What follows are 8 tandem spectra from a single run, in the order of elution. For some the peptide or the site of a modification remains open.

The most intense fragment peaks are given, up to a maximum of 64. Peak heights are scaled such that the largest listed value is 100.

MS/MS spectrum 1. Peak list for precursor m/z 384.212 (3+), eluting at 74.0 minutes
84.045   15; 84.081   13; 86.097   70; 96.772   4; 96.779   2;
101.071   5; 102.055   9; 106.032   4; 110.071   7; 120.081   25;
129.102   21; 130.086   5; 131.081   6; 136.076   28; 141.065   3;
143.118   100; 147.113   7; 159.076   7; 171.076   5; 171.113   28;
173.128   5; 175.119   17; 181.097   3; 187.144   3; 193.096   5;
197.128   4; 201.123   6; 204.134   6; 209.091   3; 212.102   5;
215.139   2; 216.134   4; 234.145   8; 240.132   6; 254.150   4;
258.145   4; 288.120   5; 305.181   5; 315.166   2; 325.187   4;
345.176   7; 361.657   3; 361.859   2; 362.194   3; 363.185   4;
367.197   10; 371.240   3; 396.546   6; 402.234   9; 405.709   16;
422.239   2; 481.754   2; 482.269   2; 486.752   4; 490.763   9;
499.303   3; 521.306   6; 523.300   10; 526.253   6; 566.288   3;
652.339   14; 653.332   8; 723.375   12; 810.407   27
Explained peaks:
| m/z | ion |
|---|---|
| 175.119 | y1 +R |
| 523.300 | y3 +YK[Carbamidomethyl] |
| 652.339 | y4 +E |
| 723.375 | y5 +A |
| 362.194 | y5^2 |
| 810.407 | y6 +S |
| 405.709 | y6^2 |
| 490.763 | y8^2 +GL |
| 171.113 | b2 +AV |
| 481.754 | y8-H2O^2 |
| 143.118 | a2 |
| 131.081 | internal SA-CO |
| 141.065 | internal SA-H2O |
| 159.076 | internal SA |
| 173.128 | internal LS-CO |
| 201.123 | internal LS |
| 240.132 | internal GLS-H2O |
| 258.145 | internal GLS |
| 288.120 | internal SAE |
| 84.045 | immonium E-H2O |
| 86.097 | immonium L/I |
| 102.055 | immonium E |
| 136.076 | immonium Y |
Peptide candidates:
1. AVGLSAEYK[Carbamidomethyl]R (likely)
Precursor neutral mass: 1149.614 Da

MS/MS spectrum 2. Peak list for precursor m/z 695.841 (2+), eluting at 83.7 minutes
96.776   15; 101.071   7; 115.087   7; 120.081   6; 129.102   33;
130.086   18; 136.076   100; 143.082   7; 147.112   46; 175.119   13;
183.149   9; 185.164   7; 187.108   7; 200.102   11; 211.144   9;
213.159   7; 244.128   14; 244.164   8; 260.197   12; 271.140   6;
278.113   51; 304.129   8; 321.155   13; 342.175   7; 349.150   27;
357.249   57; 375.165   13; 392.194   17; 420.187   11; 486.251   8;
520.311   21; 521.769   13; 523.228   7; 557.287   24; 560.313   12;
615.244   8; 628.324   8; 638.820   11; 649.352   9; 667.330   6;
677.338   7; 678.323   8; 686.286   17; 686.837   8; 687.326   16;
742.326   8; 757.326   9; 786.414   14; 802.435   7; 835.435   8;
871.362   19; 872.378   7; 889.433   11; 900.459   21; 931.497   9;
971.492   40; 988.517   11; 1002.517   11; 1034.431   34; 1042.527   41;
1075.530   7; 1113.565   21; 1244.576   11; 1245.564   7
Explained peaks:
| m/z | ion |
|---|---|
| 147.112 | y1 +K |
| 260.197 | y2 +L |
| 357.249 | y3 +P |
| 520.311 | y4 +Y |
| 649.352 | y5 +E |
| 786.414 | y6 +H |
| 900.459 | y7 +N |
| 971.492 | y8 +A |
| 486.251 | y8^2 |
| 1042.527 | y9 +A |
| 521.769 | y9^2 |
| 1113.565 | y10 +A |
| 557.287 | y10^2 |
| 638.820 | y11^2 +Y |
| 667.330 | y12^2 +G |
| 278.113 | b3 +GGY |
| 349.150 | b4 +A |
| 420.187 | b5 +A |
| 742.326 | b8 +ANH |
| 871.362 | b9 +E |
| 1034.431 | b10 +Y |
| 1244.576 | b12 +PL |
| 129.102 | y1-H2O |
| 130.086 | y1-NH3 |
| 321.155 | a4 |
| 392.194 | a5 |
| 686.837 | parent-H2O^2 |
| 687.326 | parent-NH3^2 |
| 115.087 | internal AA-CO |
| 143.082 | internal AA |
| 183.149 | internal PL-CO |
| 211.144 | internal PL |
| 136.076 | immonium Y |
Peptide candidates:
1. GGYAAANHEYPLK (confident)
Intensity explained: 72%
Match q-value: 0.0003
Precursor neutral mass: 1389.667 Da

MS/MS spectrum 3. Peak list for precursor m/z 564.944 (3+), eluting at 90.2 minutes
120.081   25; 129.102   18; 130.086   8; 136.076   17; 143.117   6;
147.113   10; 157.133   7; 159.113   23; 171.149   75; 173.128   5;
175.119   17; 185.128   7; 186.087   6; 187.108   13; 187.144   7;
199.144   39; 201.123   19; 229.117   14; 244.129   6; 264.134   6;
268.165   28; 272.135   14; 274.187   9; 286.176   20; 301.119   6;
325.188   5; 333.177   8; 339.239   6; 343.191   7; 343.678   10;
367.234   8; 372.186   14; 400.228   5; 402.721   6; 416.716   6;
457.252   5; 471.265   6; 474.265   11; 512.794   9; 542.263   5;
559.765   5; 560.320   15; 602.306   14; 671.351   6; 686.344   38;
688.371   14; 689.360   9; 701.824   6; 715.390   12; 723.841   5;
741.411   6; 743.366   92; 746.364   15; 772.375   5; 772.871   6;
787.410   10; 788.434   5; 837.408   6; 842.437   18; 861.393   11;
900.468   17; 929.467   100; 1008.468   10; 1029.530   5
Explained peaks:
| m/z | ion |
|---|---|
| 147.113 | y1 +K |
| 333.177 | y3 +GE |
| 746.364 | y7 |
| 861.393 | y8 +D |
| 1008.468 | y9 +F |
| 272.135 | b2 +RN[Deamidated] |
| 457.252 | b4 +GK |
| 343.191 | b6^2 +VE |
| 416.716 | b7^2 +F |
| 559.765 | b10^2 +DGN |
| 129.102 | y1-H2O |
| 130.086 | y1-NH3 |
| 120.081 | immonium F |
Peptide candidates:
1. RN[Deamidated]GKVEFDGNLEGEK (probable)
Intensity explained: 15%
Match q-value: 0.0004
Precursor neutral mass: 1691.810 Da

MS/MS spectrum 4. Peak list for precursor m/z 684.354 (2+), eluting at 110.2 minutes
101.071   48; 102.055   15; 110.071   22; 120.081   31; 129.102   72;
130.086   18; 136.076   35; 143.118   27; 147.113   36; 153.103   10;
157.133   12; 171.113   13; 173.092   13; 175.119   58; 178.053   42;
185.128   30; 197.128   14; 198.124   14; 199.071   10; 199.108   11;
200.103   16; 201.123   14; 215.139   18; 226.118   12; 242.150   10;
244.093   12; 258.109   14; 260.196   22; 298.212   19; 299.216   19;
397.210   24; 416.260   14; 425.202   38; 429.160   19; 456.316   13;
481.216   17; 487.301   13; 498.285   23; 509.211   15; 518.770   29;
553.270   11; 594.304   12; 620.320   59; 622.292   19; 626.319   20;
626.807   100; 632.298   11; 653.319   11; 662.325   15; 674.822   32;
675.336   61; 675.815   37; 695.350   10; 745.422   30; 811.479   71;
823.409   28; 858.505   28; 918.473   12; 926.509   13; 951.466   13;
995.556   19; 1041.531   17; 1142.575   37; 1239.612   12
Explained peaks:
| m/z | ion |
|---|---|
| 175.119 | y1 +R |
| 487.301 | y4 +QAL |
| 811.479 | y7 +PNI |
| 926.509 | y8 +D |
| 1041.531 | y9 +D |
| 1142.575 | y10 +T |
| 620.320 | y11^2 +P |
| 226.118 | b2 +[Carbamidomethyl]-AP |
| 101.071 | a1 |
| 198.124 | a2 |
| 429.160 | internal PTDD |
Peptide candidates:
1. [Carbamidomethyl]-APTDDPNIQALR (likely)
Precursor neutral mass: 1366.693 Da

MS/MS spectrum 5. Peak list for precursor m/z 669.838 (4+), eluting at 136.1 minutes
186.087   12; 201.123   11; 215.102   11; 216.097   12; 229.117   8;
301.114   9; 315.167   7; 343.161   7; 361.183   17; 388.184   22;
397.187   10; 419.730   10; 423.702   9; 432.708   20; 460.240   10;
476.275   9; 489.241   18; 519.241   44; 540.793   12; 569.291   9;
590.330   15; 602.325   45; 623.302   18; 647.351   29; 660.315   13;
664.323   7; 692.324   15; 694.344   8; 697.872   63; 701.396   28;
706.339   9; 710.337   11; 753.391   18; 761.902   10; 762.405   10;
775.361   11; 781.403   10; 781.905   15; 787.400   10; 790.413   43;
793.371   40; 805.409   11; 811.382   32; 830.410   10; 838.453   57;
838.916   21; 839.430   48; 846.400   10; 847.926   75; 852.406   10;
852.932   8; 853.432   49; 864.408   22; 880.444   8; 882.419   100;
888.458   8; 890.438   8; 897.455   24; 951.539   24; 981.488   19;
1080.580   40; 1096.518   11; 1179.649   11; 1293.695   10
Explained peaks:
| m/z | ion |
|---|---|
| 361.183 | y3 +GER |
| 489.241 | y4 +Q |
| 602.325 | y5 +L |
| 701.396 | y6 +V |
| 838.453 | y7 +H |
| 419.730 | y7^2 |
| 951.539 | y8 +I |
| 476.275 | y8^2 |
| 1080.580 | y9 +E |
| 540.793 | y9^2 |
| 1179.649 | y10 +V |
| 590.330 | y10^2 |
| 1293.695 | y11 +N |
| 647.351 | y11^2 |
| 697.872 | y12^2 +T |
| 761.902 | y13^2 +Q |
| 790.413 | y14^2 +G |
| 847.926 | y15^2 +D |
| 897.455 | y16^2 +V |
| 460.240 | b4 |
| 623.302 | b5 +Y |
| 710.337 | b6 +S |
| 811.382 | b7 +T |
| 882.419 | b8 +A |
| 981.488 | b9 +V |
| 1096.518 | b10 +D |
| 753.391 | y13-NH3^2 |
| 781.403 | y14-H2O^2 |
| 781.905 | y14-NH3^2 |
| 838.916 | y15-H2O^2 |
| 888.458 | y16-H2O^2 |
| 692.324 | b6-H2O |
| 793.371 | b7-H2O |
| 397.187 | b7-H2O^2 |
| 864.408 | b8-H2O |
| 432.708 | b8-H2O^2 |
| 186.087 | internal GQ |
| 201.123 | internal VE-CO |
| 215.102 | internal VD |
| 216.097 | internal TN |
| 229.117 | internal VE |
| 301.114 | internal DGQ |
| 315.167 | internal TNV |
| 343.161 | internal NVE |
| 762.405 | y13^2 iso1 |
Peptide candidates:
1. KTETYSTAVDGQTNVEIHVLQGER picked at isotope +1 (confident)
Intensity explained: 77%
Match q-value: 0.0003
Precursor neutral mass: 2675.323 Da (M+1 peak)

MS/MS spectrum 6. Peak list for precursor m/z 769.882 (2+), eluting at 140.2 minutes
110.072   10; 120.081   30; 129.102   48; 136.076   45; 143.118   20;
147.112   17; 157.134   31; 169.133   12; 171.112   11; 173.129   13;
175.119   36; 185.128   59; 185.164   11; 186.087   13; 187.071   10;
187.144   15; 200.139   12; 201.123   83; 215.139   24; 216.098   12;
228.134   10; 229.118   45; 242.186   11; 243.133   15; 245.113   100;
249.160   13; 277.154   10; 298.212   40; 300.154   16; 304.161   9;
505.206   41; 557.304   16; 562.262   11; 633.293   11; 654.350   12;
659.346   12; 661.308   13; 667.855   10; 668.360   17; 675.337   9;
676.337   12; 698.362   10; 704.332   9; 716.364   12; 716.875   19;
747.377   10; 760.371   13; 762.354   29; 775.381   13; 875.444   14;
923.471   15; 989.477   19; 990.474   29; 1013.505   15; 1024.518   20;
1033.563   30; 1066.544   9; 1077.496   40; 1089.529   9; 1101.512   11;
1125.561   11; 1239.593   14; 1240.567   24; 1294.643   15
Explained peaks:
| m/z | ion |
|---|---|
| 245.113 | y2 +PE |
| 923.471 | y8 |
| 1024.518 | y9 +T |
| 1125.561 | y10 +T |
| 1239.593 | y11 +N |
| 229.118 | b2 +DI |
| 300.154 | b3 +A |
| 1294.643 | b12 |
| 201.123 | a2 |
| 110.072 | immonium H |
Peptide candidates:
1. DIANTTTVMHPIPE (likely)
Precursor neutral mass: 1537.749 Da

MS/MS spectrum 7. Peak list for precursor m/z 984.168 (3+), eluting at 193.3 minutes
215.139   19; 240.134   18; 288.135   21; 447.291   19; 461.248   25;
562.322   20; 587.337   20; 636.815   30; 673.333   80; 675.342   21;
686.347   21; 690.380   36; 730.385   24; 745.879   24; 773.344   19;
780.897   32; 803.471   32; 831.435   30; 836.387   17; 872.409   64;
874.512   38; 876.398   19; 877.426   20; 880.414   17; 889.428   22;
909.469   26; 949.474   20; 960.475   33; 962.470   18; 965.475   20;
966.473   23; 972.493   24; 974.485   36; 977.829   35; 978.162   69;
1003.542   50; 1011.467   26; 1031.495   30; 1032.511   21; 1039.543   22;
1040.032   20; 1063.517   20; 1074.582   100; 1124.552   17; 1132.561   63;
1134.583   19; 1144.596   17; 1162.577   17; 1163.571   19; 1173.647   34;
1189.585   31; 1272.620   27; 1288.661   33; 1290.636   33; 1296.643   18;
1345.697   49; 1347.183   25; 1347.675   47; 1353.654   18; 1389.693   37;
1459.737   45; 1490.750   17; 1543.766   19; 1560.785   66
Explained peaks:
| m/z | ion |
|---|---|
| 447.291 | y4 |
| 562.322 | y5 +D |
| 690.380 | y6 +Q |
| 803.471 | y7 +I |
| 874.512 | y8 +A |
| 1003.542 | y9 +E |
| 1074.582 | y10 +A |
| 1173.647 | y11 +V |
| 587.337 | y11^2 |
| 1288.661 | y12 +D |
| 1345.697 | y13 +G |
| 1459.737 | y14 +N |
| 1560.785 | y15 +T |
| 780.897 | y15^2 |
| 909.469 | y18^2 +GTV |
| 1039.543 | y20^2 +LF |
| 1296.643 | y25^2 |
| 1347.183 | y26^2 +T |
| 773.344 | b7 |
| 872.409 | b8 +V |
| 1132.561 | b10 +LF |
| 1189.585 | b11 +G |
| 1290.636 | b12 +T |
| 1389.693 | b13 +V |
| 1490.750 | b14 +T |
| 745.879 | b14^2 |
| 1543.766 | y15-NH3 |
| 974.485 | y19-NH3^2 |
| 240.134 | b2-NH3 |
| 1272.620 | b12-H2O |
| 636.815 | b12-H2O^2 |
| 686.347 | b13-H2O^2 |
| 880.414 | b17-NH3^2 |
| 965.475 | b19-NH3^2 |
| 977.829 | parent-H2O^3 |
| 978.162 | parent-NH3^3 |
| 1347.675 | y26^2 iso1 |
Peptide candidates:
1. KQTGEDNVLFGTVTNGDVAEAIQDATKK picked at isotope +1 (confident)
Intensity explained: 67%
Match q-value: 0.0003
Precursor neutral mass: 2949.482 Da (M+1 peak)

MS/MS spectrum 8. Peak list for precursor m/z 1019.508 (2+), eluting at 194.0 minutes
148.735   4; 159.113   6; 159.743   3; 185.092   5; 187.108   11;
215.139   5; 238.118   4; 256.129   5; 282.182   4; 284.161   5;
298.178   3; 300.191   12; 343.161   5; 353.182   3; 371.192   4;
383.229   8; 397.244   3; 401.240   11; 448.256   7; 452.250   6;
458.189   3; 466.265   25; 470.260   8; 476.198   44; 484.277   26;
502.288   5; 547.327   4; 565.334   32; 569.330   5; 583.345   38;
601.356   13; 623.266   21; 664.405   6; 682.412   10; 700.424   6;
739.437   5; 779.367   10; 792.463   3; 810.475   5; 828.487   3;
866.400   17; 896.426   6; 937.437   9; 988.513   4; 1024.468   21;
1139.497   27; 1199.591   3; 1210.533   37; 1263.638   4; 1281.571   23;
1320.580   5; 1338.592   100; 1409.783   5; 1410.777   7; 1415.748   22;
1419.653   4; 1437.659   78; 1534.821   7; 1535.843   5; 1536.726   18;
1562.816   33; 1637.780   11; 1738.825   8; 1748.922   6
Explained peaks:
| m/z | ion |
|---|---|
| 476.198 | y5 |
| 623.266 | y6 +F |
| 779.367 | y7 +R |
| 866.400 | y8 +S |
| 937.437 | y9 +A |
| 1024.468 | y10 +S |
| 1139.497 | y11 +D |
| 1210.533 | y12 +A |
| 1281.571 | y13 +A |
| 1338.592 | y14 +G |
| 1437.659 | y15 +V |
| 1536.726 | y16 +V |
| 1637.780 | y17 +T |
| 1738.825 | y18 +T |
| 187.108 | b2 +SV |
| 300.191 | b3 +I |
| 401.240 | b4 +T |
| 502.288 | b5 +T |
| 601.356 | b6 +V |
| 700.424 | b7 +V |
| 828.487 | b9 +GA |
| 1415.748 | b15 |
| 1562.816 | b16 +F |
| 458.189 | y5-H2O |
| 1320.580 | y14-H2O |
| 1419.653 | y15-H2O |
| 282.182 | b3-H2O |
| 383.229 | b4-H2O |
| 484.277 | b5-H2O |
| 583.345 | b6-H2O |
| 682.412 | b7-H2O |
| 739.437 | b8-H2O |
| 810.475 | b9-H2O |
| 159.113 | a2 |
| 1534.821 | a16 |
| 185.092 | internal PS |
| 215.139 | internal IT |
| 238.118 | internal PSA-H2O |
| 256.129 | internal PSA |
| 343.161 | internal PSAS |
Peptide candidates:
1. SVITTVVGAADSASRFPSASD (confident)
Intensity explained: 81%
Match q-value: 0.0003
Precursor neutral mass: 2037.001 Da

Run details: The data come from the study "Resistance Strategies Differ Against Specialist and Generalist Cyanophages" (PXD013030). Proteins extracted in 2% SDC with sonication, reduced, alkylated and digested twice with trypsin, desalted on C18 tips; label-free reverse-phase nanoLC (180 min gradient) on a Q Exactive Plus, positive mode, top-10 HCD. Sample details: organism: Synechococcus; treatment: cyanophage infection. The digest was prepared with trypsin. Fragmented using HCD.